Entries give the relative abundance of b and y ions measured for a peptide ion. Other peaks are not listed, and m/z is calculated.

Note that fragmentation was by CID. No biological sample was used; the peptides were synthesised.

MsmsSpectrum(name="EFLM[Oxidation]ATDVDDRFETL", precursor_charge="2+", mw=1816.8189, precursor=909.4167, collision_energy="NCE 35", peaks=[(277.118,2,"b(2)"),(362.192,1,"y(3)"),(390.202,3,"b(3)"),(448.211,1,"y(7)^2"),(509.261,4,"y(4)"),(537.238,7,"b(4)"),(608.275,10,"b(5)"),(641.302,2,"y(11)^2"),(655.290,11,"b(11)^2"),(665.362,18,"y(5)"),(709.323,8,"b(6)"),(714.819,14,"y(12)^2"),(728.824,10,"b(12)^2"),(771.361,36,"y(13)^2"),(780.389,22,"y(6)"),(793.346,43,"b(13)^2"),(824.349,13,"b(7)"),(843.869,100,"b(14)^2"),(844.895,12,"y(14)^2"),(895.416,45,"y(7)"),(923.418,11,"b(8)"),(994.484,27,"y(8)"),(1038.445,8,"b(9)"),(1109.511,45,"y(9)"),(1153.472,8,"b(10)"),(1210.559,39,"y(10)"),(1281.596,40,"y(11)"),(1309.573,17,"b(11)"),(1428.631,14,"y(12)"),(1456.641,12,"b(12)"),(1541.715,3,"y(13)"),(1585.684,17,"b(13)")])

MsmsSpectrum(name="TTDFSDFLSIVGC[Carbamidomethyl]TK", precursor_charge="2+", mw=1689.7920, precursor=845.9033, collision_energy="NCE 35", peaks=[(248.160,3,"y(2)"),(318.130,5,"b(3)"),(408.191,13,"y(3)"),(439.244,1,"y(8)^2"),(465.198,80,"b(4)"),(465.213,80,"y(4)"),(552.230,4,"b(5)"),(564.281,52,"y(5)"),(570.292,1,"y(10)^2"),(667.257,12,"b(6)"),(677.365,24,"y(6)"),(744.856,8,"y(13)^2"),(764.397,100,"y(7)"),(795.379,2,"y(14)^2"),(814.325,19,"b(7)"),(877.481,38,"y(8)"),(927.409,38,"b(8)"),(1014.441,8,"b(9)"),(1024.550,27,"y(9)"),(1127.526,10,"b(10)"),(1139.577,21,"y(10)"),(1226.594,62,"b(11)"),(1226.609,62,"y(11)"),(1283.615,6,"b(12)"),(1373.677,11,"y(12)"),(1443.646,5,"b(13)"),(1488.704,11,"y(13)"),(1544.694,3,"b(14)")])

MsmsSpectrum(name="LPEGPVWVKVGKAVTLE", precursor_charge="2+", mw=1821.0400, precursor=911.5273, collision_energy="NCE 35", peaks=[(261.145,1,"y(2)"),(340.187,3,"b(3)"),(362.192,1,"y(3)"),(397.208,2,"b(4)"),(461.261,1,"y(4)"),(494.261,1,"b(5)"),(522.327,1,"y(10)^2"),(532.298,2,"y(5)"),(553.324,1,"b(10)^2"),(593.329,5,"b(6)"),(615.366,3,"y(11)^2"),(645.882,4,"b(12)^2"),(660.393,4,"y(6)"),(681.401,5,"b(13)^2"),(713.427,4,"y(13)^2"),(717.414,14,"y(7)"),(730.935,35,"b(14)^2"),(741.938,21,"y(14)^2"),(779.409,12,"b(7)"),(781.459,48,"b(15)^2"),(806.459,12,"y(15)^2"),(816.483,12,"y(8)"),(838.001,100,"b(16)^2"),(854.985,18,"y(16)^2"),(878.477,21,"b(8)"),(944.578,12,"y(9)"),(1006.572,7,"b(9)"),(1043.646,12,"y(10)"),(1105.641,16,"b(10)"),(1162.662,5,"b(11)"),(1229.725,8,"y(11)"),(1290.757,6,"b(12)"),(1328.794,1,"y(12)"),(1361.794,4,"b(13)"),(1425.846,3,"y(13)"),(1460.862,6,"b(14)"),(1482.868,5,"y(14)"),(1561.910,1,"b(15)"),(1611.911,1,"y(15)"),(1674.994,1,"b(16)"),(1708.963,1,"y(16)")])